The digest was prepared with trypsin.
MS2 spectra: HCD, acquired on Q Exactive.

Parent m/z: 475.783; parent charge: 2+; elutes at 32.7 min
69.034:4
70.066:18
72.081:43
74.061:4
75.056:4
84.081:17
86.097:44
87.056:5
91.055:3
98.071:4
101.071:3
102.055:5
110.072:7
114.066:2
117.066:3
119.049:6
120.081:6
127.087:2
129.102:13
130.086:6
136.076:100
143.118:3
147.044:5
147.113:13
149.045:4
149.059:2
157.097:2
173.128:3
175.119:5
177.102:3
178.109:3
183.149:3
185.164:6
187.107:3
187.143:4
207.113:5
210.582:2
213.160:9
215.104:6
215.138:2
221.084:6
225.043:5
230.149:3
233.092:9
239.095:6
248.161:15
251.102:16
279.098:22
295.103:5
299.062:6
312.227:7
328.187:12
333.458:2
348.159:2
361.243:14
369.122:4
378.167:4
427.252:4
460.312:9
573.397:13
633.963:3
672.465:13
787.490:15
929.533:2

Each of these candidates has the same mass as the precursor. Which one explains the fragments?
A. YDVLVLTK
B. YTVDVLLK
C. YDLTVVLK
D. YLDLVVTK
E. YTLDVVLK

Answer: A (YDVLVLTK). The number of matched b and y ions is 9 for A, 2 for B, 4 for C, 3 for D and 2 for E.

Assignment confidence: 99%
What each peak is: [(72.081, "imm V"), (74.061, "imm T"), (84.081, "imm K-NH3"), (86.097, "imm L/I"), (129.102, "y1-H2O"), (130.086, "y1-NH3"), (136.076, "imm Y"), (147.113, "y1"), (185.164, "VL-CO internal"), (187.107, "DV-CO internal"), (187.143, "LT-CO internal"), (213.160, "VL internal"), (215.104, "DV internal"), (215.138, "LT internal"), (230.149, "y2-H2O"), (248.161, "y2"), (251.102, "a2"), (279.098, "b2"), (312.227, "VLV internal"), (328.187, "DVL internal"), (361.243, "y3"), (378.167, "b3"), (427.252, "DVLV internal"), (460.312, "y4"), (573.397, "y5"), (672.465, "y6"), (787.490, "y7")]